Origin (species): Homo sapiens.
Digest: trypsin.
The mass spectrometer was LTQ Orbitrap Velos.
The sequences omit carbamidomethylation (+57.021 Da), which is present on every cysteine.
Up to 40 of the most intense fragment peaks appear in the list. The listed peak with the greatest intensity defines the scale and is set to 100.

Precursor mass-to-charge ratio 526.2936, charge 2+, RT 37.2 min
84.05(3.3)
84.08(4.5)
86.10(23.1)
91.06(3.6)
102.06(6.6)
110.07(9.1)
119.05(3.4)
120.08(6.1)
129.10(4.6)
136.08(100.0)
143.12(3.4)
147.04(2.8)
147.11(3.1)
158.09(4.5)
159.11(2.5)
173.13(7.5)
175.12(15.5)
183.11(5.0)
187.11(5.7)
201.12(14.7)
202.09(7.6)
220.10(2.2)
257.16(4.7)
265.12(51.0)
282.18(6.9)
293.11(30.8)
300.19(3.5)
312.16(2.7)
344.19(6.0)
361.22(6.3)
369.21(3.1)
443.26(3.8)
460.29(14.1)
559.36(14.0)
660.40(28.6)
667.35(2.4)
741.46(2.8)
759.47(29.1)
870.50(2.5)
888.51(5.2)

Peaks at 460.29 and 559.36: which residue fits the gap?
Measured gap 99.07 versus residue mass 99.07: a match to valine (V).

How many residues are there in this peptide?
The peptide has 9 residues.

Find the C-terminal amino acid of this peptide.
The residue is arginine (R).

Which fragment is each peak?
m/z 84.05: immonium E-H2O
m/z 102.06: immonium E
m/z 136.08: immonium Y
m/z 158.09: y1-NH3
m/z 159.11: int. VS-CO
m/z 173.13: int. VT-CO
m/z 175.12: y1
m/z 183.11: int. VT-H2O
m/z 187.11: int. VS
m/z 201.12: int. VT
m/z 257.16: y2-NH3
m/z 265.12: a2
m/z 282.18: int. VTV-H2O
m/z 293.11: b2
m/z 300.19: int. VTV
m/z 344.19: y3-NH3
m/z 361.22: y3
m/z 443.26: y4-NH3
m/z 460.29: y4
m/z 559.36: y5
m/z 660.40: y6
m/z 741.46: y7-H2O
m/z 759.47: y7
m/z 870.50: y8-H2O
m/z 888.51: y8

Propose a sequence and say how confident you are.
YEVTVVSVR, 99%

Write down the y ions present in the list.
y1, y3, y4, y5, y6, y7 and y8.

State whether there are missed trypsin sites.
No missed cleavages.

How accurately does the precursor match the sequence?
The expected m/z is 526.2928, making the error +1.6 ppm.

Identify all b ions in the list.
b2.